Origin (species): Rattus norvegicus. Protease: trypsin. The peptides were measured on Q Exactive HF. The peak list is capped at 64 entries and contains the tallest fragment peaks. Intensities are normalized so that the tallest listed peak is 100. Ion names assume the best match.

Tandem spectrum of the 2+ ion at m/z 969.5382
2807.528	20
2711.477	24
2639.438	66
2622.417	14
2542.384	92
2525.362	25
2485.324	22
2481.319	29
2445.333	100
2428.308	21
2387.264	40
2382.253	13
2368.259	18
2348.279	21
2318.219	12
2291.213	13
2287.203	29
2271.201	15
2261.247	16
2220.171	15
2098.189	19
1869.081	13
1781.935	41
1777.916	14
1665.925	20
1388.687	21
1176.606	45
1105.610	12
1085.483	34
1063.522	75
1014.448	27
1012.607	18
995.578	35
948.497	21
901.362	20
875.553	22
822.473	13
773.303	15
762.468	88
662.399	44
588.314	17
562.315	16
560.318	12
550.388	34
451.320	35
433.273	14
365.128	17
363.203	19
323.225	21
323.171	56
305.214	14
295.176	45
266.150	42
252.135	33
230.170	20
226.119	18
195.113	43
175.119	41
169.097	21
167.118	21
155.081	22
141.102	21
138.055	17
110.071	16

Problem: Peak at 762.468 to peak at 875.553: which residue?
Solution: The spacing comes out at 113.085. That corresponds to leucine or isoleucine (L/I), residue mass 113.084.

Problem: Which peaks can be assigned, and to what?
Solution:
- y1, 451.320
- y2, 550.388
- y4, 762.468
- y5, 875.553
- y7, 1105.610
- b1, 433.273
- b2, 562.315
- b6, 948.497
- b7, 1063.522
- b8, 1176.606
- b10, 1388.687
- tag ion, 305.214

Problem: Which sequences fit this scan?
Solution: [+304.2071]-QETGIDDIPDVK[+304.2071]
Estimated confidence: 0.99

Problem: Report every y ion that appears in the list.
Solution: y1, y2, y4, y5 and y7.

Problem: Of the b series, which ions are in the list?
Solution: b1, b2, b6, b7, b8 and b10.

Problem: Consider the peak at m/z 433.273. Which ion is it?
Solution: The ion b1 accounts for m/z 433.273: the first residue (Q), charge 1+.

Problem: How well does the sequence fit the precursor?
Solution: Theoretical m/z = 969.5374, thus error = +0.8 ppm.